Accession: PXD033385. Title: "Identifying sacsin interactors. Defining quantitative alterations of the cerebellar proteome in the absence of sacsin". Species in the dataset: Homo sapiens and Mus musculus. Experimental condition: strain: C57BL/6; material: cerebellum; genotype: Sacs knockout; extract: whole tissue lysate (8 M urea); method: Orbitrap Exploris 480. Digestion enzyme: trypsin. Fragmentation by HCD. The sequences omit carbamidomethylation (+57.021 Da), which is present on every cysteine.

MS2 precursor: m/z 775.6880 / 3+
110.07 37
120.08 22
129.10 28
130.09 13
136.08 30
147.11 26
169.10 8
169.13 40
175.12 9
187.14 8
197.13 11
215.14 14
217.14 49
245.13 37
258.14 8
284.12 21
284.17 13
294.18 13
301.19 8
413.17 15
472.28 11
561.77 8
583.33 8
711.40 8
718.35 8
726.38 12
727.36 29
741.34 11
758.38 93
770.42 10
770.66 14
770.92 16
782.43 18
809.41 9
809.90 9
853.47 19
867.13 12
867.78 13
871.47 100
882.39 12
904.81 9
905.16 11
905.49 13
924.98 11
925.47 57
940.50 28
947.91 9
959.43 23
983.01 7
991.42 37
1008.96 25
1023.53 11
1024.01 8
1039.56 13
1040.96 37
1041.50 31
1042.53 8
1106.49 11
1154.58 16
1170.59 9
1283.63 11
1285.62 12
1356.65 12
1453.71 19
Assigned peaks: 120.08 is imm(F); 129.10 is y1-H2O; 130.09 is y1-NH3; 147.11 is y1; 217.14 is a2; 245.13 is b2; 294.18 is y2; 741.34 is y6; 882.39 is y15++; 947.91 is y16++; 959.43 is y17-CH4SO++; 991.42 is y17++; 1008.96 is y18-CH4SO++; 1040.96 is y18++; 1106.49 is y19++
Rank 1: LMVSMLDRDMSGTM(+15.99)GFNEFK [55%] / LMVSMLDRDM(+15.99)SGTMGFNEFK [30%]
Precursor neutral mass: 2324.042 Da